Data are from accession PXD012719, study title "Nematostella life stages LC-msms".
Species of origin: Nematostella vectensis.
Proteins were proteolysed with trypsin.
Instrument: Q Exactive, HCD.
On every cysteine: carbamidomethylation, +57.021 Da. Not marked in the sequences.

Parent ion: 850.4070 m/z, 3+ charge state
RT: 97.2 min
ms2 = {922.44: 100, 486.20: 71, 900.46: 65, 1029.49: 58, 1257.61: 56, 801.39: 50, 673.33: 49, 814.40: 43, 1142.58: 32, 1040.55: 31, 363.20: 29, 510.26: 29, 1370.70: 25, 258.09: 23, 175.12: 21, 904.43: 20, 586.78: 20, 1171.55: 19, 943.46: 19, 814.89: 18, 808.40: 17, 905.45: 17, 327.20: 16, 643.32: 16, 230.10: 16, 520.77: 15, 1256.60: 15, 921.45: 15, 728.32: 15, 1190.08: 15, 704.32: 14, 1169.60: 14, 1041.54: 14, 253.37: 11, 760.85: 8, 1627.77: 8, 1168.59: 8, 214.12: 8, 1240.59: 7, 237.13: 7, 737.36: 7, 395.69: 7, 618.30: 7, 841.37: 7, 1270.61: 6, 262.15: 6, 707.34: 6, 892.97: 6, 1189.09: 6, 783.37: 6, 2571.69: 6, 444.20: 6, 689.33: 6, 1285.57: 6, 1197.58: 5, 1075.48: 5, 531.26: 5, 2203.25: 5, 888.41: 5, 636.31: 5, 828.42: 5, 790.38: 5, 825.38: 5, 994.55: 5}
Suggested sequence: VHGGPTSATNPCLDLEVQYFTSR (99%)
Mods: only the fixed ones; Elemental formula: C110H169N31O37S; Error: -1.0 ppm; Bonds covered: 16 of 22; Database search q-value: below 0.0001; Source protein: Peptidase S9 prolyl oligopeptidase catalytic domain-containing protein (NEMVEDRAFT_v1g163628, A7RWV1); Location: 423-445; Protein's organism: Nematostella vectensis; Neutral mass: 2548.199 Da; Stretches of unproven order: V1-H2, G3-S7, P11-C12
Annotation:
922.44	b10
486.20	int(PCLD)
900.46	y7
1029.49	y8
1257.61	y10
801.39	y6
673.33	y5
814.40	y13 2+
1142.58	y9
363.20	y3
510.26	y4
1370.70	y11
258.09	int(PC)
175.12	y1
904.43	b10-H2O
808.40	b9
230.10	int(PC-CO)
728.32	int(PCLDLE)
704.32	b14 2+
760.85	b15 2+
1627.77	y13
1240.59	y10-NH3
237.13	b2
395.69	b9-H2O 2+
618.30	b7-H2O
262.15	y2
707.34	b8
783.37	y6-H2O
689.33	b8-H2O
531.26	b6-H2O
636.31	b7
790.38	b9-H2O
825.38	b16 2+